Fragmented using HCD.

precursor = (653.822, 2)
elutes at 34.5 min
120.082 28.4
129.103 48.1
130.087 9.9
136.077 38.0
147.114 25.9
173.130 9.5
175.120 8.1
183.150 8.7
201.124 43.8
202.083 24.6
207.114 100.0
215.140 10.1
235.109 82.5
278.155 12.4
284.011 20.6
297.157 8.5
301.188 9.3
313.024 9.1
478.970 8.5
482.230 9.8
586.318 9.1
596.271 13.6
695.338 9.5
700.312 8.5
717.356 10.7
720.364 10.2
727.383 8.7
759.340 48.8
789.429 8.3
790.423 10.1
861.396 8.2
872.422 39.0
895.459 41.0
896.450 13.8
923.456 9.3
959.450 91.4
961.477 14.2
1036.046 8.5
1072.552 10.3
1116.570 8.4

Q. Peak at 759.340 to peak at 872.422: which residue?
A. The distance between the peaks is 113.082, which fits the residue mass of leucine or isoleucine (L/I), 113.084.

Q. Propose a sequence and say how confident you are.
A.
  SFISLYNTSM[Oxidation]K - 99%

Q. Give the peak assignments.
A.
120.082 → Imm-F
129.103 → y1-H2O
130.087 → y1-NH3
136.077 → Imm-Y
147.114 → y1
173.130 → internal IS-CO
201.124 → internal IS
207.114 → a2
235.109 → b2
482.230 → y4
596.271 → y5
695.338 → y6-CH4SO
759.340 → y6
872.422 → y7
895.459 → y8-CH4SO
959.450 → y8
1072.552 → y9